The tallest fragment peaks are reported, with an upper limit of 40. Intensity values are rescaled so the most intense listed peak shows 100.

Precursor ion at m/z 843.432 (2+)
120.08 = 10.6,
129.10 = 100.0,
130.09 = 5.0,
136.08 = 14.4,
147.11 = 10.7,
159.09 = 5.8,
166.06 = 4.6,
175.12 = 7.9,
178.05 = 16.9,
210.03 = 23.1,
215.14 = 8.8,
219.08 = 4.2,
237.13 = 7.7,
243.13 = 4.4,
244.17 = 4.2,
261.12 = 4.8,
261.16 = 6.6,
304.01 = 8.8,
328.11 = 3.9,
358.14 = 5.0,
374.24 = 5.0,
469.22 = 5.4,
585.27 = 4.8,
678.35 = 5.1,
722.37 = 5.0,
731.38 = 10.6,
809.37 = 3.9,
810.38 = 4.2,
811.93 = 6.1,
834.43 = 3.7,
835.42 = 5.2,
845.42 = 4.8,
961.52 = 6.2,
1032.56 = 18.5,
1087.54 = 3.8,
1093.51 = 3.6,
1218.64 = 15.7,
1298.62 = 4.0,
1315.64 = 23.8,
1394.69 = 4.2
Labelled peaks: 129.10 is y1-H2O; 130.09 is y1-NH3; 147.11 is y1; 215.14 is a2; 243.13 is b2; 261.16 is y2; 358.14 is int. PME; 374.24 is y3; 585.27 is int. PMEIN; 722.37 is y12++; 731.38 is y6; 834.43 is prec-H2O++; 845.42 is y7; 1087.54 is y9; 1298.62 is y11-NH3; 1315.64 is y11
Sequences that fit:
1. Q[+0.9840]LKPMEINPEMLNK	95%
Modifications: deamidation on Q1 | Calculated mass: 1684.8528 Da | Cleavages seen: 8 of 13 | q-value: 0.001 | Source protein: Ubiquitin carboxyl-terminal hydrolase isozyme L1 (UCHL1, P09936) | Position in protein: 2-15 | Species: Homo sapiens | Precursor neutral mass: 1684.849 Da | Residues the ladder does not order: Q1-L2, P4-M5, E6-I7, P9-M11

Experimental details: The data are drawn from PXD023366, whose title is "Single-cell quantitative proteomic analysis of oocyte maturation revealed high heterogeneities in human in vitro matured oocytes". Species sampled: Homo sapiens. Sample conditions: material: oocyte (single cell); time: germinal vesicle stage; treatment: none (immature). Protein cleavage by trypsin. These are HCD spectra acquired on Q Exactive HF.